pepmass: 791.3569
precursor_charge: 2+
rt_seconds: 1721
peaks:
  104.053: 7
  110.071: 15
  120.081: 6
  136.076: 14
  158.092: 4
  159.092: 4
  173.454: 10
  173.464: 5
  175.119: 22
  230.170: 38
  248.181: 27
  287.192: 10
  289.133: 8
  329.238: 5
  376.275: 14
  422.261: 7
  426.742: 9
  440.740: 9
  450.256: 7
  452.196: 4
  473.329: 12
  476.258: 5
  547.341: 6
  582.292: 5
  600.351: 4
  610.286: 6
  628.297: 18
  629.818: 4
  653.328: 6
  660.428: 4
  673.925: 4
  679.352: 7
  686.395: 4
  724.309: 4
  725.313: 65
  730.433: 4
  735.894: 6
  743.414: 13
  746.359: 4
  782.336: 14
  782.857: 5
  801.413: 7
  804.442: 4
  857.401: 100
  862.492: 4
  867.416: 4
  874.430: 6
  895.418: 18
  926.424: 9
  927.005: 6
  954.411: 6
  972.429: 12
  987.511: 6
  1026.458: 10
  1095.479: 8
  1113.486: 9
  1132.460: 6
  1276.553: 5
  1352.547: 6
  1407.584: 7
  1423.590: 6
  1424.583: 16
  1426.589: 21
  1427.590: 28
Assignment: (tmt)-GYC(cam)N(deam)GLMSYMR, very strong
Chemical formula: C64[13C]4H105N16[15N]O20S3
Calculated monoisotopic mass: 1580.6988 Da
Mass error: +0.3 ppm
Cleavages seen: 10 of 10
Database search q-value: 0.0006
Source protein: Probable inactive ribonuclease-like protein 13 (RNASE13, Q5GAN3)
Observed mass: 1580.699 Da
Order taken from the database: none
Annotation:
imm M 104.053
imm Y 136.076
y1-NH3 158.092
y1 175.119
whole tag 230.170
b1 287.192
y2-NH3 289.133
a2 422.261
b2 450.256
y3-NH3 452.196
a3 582.292
b3 610.286
b4 725.313
b5 782.336
y7 857.401
b6 895.418
y8-H2O 954.411
y8 972.429
b7 1026.458
b8-H2O 1095.479
b8 1113.486
y9 1132.460
b9 1276.553
b10 1407.584

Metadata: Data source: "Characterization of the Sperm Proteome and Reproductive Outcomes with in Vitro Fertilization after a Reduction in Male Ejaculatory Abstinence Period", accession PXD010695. Source organism: Homo sapiens. Sample details: material: sperm from semen; clinical group: normal. Digested with trypsin. Fragmentation was carried out by HCD, with Orbitrap Fusion as the instrument.